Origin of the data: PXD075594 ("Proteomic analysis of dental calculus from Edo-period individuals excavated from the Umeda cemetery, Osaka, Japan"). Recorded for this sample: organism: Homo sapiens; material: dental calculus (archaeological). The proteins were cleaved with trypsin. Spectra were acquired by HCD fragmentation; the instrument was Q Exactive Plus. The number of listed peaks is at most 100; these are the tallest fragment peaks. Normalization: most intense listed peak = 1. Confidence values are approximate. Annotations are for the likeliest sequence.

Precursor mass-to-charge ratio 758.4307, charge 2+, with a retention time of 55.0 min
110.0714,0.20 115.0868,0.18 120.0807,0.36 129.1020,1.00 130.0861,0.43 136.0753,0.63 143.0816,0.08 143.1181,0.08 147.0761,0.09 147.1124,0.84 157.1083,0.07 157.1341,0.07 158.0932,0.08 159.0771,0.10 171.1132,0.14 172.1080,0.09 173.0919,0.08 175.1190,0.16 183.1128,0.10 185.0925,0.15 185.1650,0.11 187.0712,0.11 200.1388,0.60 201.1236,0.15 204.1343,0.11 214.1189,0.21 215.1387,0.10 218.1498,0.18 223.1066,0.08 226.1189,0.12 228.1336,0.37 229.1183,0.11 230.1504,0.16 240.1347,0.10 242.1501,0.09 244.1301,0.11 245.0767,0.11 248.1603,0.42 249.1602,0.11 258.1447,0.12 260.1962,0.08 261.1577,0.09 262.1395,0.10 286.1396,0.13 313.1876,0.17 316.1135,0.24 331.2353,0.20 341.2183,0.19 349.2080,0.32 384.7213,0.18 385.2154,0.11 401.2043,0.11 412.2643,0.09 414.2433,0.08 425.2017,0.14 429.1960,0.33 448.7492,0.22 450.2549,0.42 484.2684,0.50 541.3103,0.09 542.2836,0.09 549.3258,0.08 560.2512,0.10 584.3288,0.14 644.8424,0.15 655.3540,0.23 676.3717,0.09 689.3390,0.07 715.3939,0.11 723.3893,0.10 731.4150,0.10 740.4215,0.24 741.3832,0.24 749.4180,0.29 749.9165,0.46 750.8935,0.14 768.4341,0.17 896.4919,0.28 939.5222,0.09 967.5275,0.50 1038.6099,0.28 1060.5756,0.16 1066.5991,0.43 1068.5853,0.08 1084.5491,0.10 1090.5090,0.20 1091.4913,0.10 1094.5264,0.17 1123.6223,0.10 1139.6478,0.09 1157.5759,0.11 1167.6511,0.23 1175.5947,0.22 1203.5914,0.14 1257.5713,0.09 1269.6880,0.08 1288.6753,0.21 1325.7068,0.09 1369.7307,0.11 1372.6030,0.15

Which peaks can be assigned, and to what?
147.11: y1 +K; 248.16: y2 +T; 349.21: y3 +T; 450.25: y4 +T; 549.33: y5 +V; 412.26: b4; 541.31: b5 +E; 655.35: b6 +N; 768.43: b7 +L; 384.72: b7++; 896.49: b8 +Q; 448.75: b8++; 967.53: b9 +A; 484.27: b9++; 1066.60: b10 +V; 1167.65: b11 +T; 584.33: b11++; 1369.73: b13 +TT; 129.10: y1-H2O; 130.09: y1-NH3; 230.15: y2-H2O; 676.37: b13-H2O++; 1038.61: a10; 1139.65: a11; 749.42: precursor-H2O++; 749.92: precursor-NH3++; 313.19: LQA internal

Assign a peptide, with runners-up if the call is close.
- RAAIENLQAVTTTK [almost certain]

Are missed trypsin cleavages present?
1, located after R1.

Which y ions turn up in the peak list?
y1, y2, y3, y4 and y5.

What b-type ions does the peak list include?
b4, b5, b6, b7, b8, b9, b10, b11 and b13.

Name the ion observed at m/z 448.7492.
m/z 448.7492, ion b8++, the first 8 residues (RAAIENLQ), charge 2+.